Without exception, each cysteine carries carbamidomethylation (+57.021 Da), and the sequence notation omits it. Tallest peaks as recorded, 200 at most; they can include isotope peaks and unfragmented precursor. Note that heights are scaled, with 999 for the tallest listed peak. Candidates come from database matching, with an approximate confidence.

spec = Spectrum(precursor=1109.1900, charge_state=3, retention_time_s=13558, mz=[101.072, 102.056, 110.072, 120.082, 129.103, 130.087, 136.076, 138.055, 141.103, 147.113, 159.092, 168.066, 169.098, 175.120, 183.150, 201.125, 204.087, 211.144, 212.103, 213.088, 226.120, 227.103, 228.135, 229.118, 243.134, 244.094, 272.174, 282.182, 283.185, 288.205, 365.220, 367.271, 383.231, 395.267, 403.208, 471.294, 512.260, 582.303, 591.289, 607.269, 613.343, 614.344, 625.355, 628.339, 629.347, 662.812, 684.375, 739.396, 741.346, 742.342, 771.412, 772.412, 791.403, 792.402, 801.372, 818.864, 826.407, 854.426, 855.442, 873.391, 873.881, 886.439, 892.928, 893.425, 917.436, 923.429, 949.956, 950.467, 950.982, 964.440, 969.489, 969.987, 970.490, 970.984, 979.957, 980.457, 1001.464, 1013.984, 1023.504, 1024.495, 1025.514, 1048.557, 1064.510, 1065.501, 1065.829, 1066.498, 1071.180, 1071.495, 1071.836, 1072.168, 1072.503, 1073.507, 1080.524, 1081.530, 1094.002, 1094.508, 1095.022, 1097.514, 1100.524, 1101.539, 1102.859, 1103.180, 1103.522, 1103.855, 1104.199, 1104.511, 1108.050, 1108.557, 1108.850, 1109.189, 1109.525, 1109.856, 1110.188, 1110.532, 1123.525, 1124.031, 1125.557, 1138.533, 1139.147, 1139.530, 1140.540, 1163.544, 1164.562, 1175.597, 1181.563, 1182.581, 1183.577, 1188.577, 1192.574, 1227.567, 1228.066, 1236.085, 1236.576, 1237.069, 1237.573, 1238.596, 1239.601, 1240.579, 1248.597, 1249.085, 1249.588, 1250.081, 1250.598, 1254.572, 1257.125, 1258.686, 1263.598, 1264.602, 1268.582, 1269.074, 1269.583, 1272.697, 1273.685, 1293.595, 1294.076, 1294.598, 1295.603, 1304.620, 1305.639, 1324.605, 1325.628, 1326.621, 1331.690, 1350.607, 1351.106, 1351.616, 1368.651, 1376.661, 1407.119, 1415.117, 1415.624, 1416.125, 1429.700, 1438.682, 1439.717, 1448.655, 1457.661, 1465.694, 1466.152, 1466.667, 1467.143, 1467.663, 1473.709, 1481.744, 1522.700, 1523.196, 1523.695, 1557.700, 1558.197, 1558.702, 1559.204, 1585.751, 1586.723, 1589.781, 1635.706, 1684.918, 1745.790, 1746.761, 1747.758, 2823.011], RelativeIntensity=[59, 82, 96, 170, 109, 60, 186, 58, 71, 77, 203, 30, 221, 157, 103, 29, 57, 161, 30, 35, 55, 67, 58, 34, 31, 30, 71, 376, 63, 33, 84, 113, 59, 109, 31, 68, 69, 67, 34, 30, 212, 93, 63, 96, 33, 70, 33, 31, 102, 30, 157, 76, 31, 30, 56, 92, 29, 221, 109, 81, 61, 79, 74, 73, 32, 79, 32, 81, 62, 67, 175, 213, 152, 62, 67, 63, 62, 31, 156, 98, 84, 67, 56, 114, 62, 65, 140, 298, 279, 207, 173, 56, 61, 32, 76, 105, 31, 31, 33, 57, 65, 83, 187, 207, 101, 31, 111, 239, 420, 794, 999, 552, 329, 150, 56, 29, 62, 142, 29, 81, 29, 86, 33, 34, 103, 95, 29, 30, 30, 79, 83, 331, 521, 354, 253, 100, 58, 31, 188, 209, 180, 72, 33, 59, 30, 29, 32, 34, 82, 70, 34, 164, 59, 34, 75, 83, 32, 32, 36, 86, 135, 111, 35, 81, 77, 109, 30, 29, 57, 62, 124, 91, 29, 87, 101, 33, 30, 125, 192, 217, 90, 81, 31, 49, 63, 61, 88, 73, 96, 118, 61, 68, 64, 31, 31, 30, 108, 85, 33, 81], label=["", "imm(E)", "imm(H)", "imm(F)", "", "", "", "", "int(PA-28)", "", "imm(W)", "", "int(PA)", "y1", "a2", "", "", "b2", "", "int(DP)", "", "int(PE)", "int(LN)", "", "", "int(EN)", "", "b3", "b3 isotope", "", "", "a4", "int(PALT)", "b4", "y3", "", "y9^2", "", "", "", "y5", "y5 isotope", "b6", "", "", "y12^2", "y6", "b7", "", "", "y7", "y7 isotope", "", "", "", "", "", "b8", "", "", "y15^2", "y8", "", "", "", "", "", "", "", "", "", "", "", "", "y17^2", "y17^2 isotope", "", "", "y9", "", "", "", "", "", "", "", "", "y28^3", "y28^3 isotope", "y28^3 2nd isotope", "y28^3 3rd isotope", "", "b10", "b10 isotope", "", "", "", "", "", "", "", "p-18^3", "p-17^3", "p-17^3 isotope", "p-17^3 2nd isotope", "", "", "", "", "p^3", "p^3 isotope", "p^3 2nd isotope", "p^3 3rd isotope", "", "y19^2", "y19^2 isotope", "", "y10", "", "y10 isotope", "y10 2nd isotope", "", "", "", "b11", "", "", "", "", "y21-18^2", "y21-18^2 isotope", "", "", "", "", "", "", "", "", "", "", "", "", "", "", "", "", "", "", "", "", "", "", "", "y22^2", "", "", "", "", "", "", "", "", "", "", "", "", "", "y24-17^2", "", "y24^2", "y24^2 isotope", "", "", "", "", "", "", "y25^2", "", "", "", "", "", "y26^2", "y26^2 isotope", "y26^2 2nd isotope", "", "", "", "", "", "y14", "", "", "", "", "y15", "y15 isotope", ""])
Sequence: IPALTENDPETWIVCN(+0.98)FSVDHDSAPLNNR (99%)
Molecular formula: C144H217N39O50S
Calculated mass: 3324.5357 Da
Precursor error: +3.7 ppm
Explained intensity: 46%
Bond coverage: 22 of 28
From protein: Ceramide transfer protein (CERT1, Q9Y5P4)
Organism: Homo sapiens
Precursor neutral mass: 3324.548 Da
Stretches of unproven order: P9-E10, I13-V14, N16-F17, S18-V19, P25-L26

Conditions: The sample under study is from Homo sapiens. Recorded for this sample: material: cells; extract: HLA class I bound peptides (immunoprecipitation); fraction: SCX fraction 2. Fragmented using HCD.